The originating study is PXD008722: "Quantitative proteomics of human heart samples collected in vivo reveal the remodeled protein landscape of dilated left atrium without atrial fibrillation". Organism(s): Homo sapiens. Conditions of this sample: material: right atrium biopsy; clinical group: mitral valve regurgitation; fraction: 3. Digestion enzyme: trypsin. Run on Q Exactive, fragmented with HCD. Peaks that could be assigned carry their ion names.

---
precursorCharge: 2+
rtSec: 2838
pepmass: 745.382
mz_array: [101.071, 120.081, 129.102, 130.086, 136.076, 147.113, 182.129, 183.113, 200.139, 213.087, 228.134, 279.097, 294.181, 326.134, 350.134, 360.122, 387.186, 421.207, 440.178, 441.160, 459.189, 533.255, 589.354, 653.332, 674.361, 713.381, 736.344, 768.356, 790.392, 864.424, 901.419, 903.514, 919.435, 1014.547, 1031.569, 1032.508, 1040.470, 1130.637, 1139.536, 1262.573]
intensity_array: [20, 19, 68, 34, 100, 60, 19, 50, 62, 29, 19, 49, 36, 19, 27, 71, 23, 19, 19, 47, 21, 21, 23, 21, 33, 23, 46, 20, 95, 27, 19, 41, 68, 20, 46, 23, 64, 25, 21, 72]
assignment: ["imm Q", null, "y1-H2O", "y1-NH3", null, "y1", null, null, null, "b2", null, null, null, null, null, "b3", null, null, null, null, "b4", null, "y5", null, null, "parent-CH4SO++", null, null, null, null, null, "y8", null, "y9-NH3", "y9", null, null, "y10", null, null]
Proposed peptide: PDM(+15.99)VQNTVSELIK
Confidence: 99%
Modifications: oxidation on M3; Elemental formula: C63H108N16O23S; Monoisotopic mass: 1488.7494 Da; Matched intensity: 32%; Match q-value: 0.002; Species: Homo sapiens; Neutral mass: 1488.749 Da; Termini: one end was not made by the enzyme; Order not fixed by the main ion series: P1-D2, N6-V8, S9-I12